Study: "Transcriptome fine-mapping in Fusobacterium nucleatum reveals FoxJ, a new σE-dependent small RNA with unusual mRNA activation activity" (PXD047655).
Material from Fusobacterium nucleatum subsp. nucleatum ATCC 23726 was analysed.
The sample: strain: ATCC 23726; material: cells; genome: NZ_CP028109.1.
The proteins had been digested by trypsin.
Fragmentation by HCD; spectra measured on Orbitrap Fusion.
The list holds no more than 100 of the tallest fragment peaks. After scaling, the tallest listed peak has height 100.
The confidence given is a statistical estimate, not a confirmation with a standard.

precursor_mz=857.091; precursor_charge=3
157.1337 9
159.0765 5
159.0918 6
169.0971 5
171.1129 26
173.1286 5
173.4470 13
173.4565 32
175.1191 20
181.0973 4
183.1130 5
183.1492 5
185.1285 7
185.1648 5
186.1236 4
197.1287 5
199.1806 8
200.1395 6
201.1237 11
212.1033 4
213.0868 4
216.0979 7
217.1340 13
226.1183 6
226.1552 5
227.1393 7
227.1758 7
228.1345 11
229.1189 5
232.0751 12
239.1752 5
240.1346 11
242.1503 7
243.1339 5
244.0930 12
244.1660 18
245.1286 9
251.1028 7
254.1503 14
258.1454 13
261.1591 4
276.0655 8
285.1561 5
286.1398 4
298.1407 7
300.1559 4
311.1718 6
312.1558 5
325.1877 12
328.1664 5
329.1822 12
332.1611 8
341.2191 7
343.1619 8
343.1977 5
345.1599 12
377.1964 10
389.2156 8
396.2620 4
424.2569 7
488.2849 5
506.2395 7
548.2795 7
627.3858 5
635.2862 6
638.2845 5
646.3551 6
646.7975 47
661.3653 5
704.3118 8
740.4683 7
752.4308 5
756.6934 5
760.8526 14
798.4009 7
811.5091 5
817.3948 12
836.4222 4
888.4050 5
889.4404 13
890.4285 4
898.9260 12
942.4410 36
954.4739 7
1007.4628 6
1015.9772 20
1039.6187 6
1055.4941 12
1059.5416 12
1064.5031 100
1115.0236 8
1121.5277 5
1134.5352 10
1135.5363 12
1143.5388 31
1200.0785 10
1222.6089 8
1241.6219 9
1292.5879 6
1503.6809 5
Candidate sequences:
- VAIGTPFSYILDNCGINREEMAR [near certain]
Share of listed intensity explained: 56%
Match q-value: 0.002
Taxon: Fusobacterium nucleatum
Fragment ions: 157.1337 -> internal AI-CO, 159.0765 -> internal GT, 171.1129 -> b2, 175.1191 -> y1, 185.1285 -> internal AI, 199.1806 -> internal IL-CO, 200.1395 -> internal IN-CO, 201.1237 -> internal LD-CO, 217.1340 -> internal PF-CO, 227.1758 -> internal IL, 228.1345 -> internal IN, 229.1189 -> internal LD, 242.1503 -> internal AIG, 245.1286 -> internal PF, 251.1028 -> internal SY, 285.1561 -> internal GIN, 332.1611 -> internal PFS, 341.2191 -> b4, 343.1619 -> internal LDN, 343.1977 -> internal AIGT, 377.1964 -> y3, 424.2569 -> b5-H2O, 506.2395 -> y4, 635.2862 -> y5, 638.2845 -> y11-NH3²⁺, 646.7975 -> y11²⁺, 704.3118 -> y12²⁺, 760.8526 -> y13²⁺, 817.3948 -> y14²⁺, 888.4050 -> y7-NH3, 898.9260 -> y15²⁺, 942.4410 -> y16²⁺, 1007.4628 -> y17-NH3²⁺, 1015.9772 -> y17²⁺, 1055.4941 -> y18-H2O²⁺, 1064.5031 -> y18²⁺, 1115.0236 -> y19²⁺, 1134.5352 -> y20-H2O²⁺, 1143.5388 -> y20²⁺, 1200.0785 -> y21²⁺, 1292.5879 -> y11, 1503.6809 -> y13-NH3